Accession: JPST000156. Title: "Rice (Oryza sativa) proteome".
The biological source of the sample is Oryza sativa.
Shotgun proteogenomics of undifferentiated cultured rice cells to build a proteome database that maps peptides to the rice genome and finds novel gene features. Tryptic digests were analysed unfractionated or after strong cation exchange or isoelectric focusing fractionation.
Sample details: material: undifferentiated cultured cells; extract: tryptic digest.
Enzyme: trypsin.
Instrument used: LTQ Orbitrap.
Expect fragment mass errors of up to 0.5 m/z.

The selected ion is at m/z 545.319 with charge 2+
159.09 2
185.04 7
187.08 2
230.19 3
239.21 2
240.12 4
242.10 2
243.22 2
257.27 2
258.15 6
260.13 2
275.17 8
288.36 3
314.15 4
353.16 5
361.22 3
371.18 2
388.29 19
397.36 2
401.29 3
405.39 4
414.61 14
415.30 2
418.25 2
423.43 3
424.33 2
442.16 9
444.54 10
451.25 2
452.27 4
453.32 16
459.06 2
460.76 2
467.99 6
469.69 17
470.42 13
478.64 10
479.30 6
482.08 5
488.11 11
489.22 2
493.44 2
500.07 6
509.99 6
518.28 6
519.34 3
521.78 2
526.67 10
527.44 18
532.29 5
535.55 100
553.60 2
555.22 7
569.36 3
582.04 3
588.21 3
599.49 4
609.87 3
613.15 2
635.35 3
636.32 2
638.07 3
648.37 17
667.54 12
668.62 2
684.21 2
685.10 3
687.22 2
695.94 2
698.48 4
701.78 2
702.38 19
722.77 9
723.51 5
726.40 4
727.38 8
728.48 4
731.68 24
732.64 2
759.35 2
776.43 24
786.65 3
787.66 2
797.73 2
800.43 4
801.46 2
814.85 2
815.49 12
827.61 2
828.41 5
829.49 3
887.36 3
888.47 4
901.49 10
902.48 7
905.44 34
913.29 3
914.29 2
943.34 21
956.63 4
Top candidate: ALEQIFLQK
P(correct): 0.99
Theoretical neutral mass: 1088.6230 Da
Matched intensity: 29%
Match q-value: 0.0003
Observed mass: 1088.623 Da
Order not fixed by the main ion series: A1-L2, Q8-K9
Annotation: 185.04 [b2], 258.15 [y2-NH3], 275.17 [y2], 314.15 [b3], 371.18 [y3-NH3], 388.29 [y3], 442.16 [b4], 453.32 [y7++], 518.28 [y4-NH3], 519.34 [y4-NH3 iso1], 555.22 [b5], 648.37 [y5], 702.38 [b6], 776.43 [y6], 815.49 [b7], 888.47 [y7-NH3], 905.44 [y7]